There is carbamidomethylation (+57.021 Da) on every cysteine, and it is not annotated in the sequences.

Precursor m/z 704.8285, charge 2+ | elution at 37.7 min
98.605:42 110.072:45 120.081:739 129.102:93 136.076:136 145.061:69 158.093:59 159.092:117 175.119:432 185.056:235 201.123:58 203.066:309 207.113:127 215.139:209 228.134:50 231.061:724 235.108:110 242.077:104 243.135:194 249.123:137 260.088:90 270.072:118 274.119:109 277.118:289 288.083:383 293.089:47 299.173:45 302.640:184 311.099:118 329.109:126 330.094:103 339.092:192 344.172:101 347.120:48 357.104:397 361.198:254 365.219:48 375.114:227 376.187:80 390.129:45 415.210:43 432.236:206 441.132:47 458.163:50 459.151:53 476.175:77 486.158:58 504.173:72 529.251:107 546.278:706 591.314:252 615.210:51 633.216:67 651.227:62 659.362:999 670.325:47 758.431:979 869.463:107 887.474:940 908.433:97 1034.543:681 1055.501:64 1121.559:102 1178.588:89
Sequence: DDGSFEVINAWR [99%]
Modified residues: none; Elemental formula: C62H89N17O21; Calculated monoisotopic mass: 1407.6419 Da; Precursor error: +0.4 ppm; Bond coverage: 10 of 11; Protein match: Glutamate dehydrogenase (A0A068Y8H1); Protein's organism: Echinococcus multilocularis; Neutral mass: 1407.642 Da; Order taken from the database: none
Fragment matches: 659.362: y5 | 758.431: y6 | 887.474: y7 | 120.081: Imm-F | 231.061: b2 | 546.278: y4 | 1034.543: y8 | 175.119: y1 | 357.104: b4-H2O | 288.083: b3 | 203.066: a2 | 277.118: int FE | 361.198: y2 | 375.114: b4 | 432.236: y3 | 249.123: int FE-CO | 207.113: int SF-CO | 270.072: b3-H2O | 159.092: Imm-W | 235.108: int SF | 869.463: y7-H2O | 529.251: y4-NH3 | 344.172: y2-NH3 | 260.088: a3 | 1178.588: y10 | 376.187: int FEV | 504.173: b5-H2O | 145.061: int GS | 633.216: b6-H2O | 651.227: b6 | 158.093: y1-NH3 | 228.134: int IN | 347.120: a4 | 299.173: int INA | 415.210: y3-NH3

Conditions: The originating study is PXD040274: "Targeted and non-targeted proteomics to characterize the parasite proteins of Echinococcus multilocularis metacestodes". Species sampled: Echinococcus multilocularis. Experimental condition: material: metacestode vesicle tissue; method: nanoLC C18, Q Exactive, data-dependent label-free. Enzyme: trypsin. MS/MS fragmentation: HCD.